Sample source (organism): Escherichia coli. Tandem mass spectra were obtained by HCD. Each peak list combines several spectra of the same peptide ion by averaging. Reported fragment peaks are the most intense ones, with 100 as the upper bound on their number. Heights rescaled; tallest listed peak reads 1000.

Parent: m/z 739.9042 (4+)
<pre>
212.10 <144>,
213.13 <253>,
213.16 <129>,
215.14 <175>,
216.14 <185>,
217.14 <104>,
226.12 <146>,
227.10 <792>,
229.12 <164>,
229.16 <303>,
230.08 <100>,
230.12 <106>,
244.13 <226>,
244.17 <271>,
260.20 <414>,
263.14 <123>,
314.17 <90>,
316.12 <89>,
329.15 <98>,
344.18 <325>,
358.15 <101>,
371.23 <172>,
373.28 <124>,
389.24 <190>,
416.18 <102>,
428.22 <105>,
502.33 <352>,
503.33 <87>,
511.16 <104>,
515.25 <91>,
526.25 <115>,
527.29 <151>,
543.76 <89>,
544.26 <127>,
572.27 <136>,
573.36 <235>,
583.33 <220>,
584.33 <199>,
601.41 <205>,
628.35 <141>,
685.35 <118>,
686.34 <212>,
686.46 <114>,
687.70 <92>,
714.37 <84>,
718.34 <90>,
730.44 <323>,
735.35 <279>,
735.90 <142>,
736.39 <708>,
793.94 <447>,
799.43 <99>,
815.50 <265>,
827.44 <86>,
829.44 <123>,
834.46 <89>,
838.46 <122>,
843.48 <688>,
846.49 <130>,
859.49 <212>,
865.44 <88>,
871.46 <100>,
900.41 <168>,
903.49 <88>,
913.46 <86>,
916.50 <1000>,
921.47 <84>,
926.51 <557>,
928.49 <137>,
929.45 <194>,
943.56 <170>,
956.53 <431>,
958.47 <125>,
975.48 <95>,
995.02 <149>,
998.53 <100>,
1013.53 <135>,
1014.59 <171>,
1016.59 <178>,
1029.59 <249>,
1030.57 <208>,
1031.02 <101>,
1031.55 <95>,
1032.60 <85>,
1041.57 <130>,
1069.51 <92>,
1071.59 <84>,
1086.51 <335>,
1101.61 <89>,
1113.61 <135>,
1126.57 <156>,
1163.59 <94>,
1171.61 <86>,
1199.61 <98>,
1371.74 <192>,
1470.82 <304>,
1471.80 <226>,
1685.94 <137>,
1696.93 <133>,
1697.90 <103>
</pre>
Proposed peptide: SKPEMLIELFRIEVP(+15.99)EIGEEVIEIK (0.98)
Mods: oxidation on P15; Matched intensity: 29%; Bonds covered: 14 of 24; Protein: Transcription termination/antitermination protein NusA (nusA, P0AFF6); Organism: Escherichia coli
Explained peaks: 216.14 = b2, 260.20 = y2, 316.12 = internal-GEE, 358.15 = internal-PEM, 371.23 = y3-H2O, 389.24 = y3, 502.33 = y4, 503.33 = y4 13C, 601.41 = y5, 730.44 = y6, 793.94 = b13++, 799.43 = b7, 834.46 = b14-H2O++, 843.48 = b14++, 859.49 = y7, 916.50 = y8, 928.49 = b8, 1029.59 = y9, 1041.57 = b9, 1171.61 = b10-NH3, 1685.94 = b14